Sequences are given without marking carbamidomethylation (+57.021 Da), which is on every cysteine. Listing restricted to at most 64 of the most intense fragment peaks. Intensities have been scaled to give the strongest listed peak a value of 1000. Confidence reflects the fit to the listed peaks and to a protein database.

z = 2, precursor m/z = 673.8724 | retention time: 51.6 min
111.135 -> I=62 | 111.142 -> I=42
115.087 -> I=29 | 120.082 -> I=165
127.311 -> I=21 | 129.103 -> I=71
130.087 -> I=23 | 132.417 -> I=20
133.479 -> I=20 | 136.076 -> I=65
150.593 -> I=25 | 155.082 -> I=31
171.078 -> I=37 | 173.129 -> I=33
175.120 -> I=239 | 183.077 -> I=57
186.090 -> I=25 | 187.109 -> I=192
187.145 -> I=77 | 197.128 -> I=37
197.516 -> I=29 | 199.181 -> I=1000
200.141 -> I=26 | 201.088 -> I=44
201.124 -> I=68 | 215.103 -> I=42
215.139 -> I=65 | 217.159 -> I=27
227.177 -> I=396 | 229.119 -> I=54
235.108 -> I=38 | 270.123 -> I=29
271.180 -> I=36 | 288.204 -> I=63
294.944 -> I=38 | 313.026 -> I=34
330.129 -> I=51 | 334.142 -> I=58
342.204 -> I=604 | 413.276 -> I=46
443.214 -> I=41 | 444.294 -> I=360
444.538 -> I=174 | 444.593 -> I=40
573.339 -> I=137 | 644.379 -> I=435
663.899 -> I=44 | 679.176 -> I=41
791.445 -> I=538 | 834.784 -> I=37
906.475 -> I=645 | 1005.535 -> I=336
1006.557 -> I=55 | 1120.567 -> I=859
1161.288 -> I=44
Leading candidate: LLDVDFAEGVLR, 99%
PTMs: none
Calculated monoisotopic mass: 1345.7242 Da
Precursor mass error: +4.5 ppm
Cleavages seen: 9 of 11
Taxon: Homo sapiens
Observed mass: 1345.730 Da
Order not fixed by the main ion series: G9-V10
Assigned peaks:
- 120.082: Imm-F
- 175.120: y1
- 183.077: internal-AE-H2O
- 187.109: internal-DV-CO
- 199.181: a2
- 201.088: internal-AE
- 201.124: internal-LD-CO
- 215.103: internal-DV
- 227.177: b2
- 229.119: internal-LD
- 271.180: y2-NH3
- 288.204: y2
- 330.129: internal-DVD
- 334.142: internal-DFA
- 342.204: b3
- 443.214: internal-LDVD
- 444.294: y4
- 573.339: y5
- 644.379: y6
- 791.445: y7
- 906.475: y8
- 1005.535: y9
- 1120.567: y10

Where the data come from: The sample was taken from Homo sapiens. Ion dissociation was performed by HCD.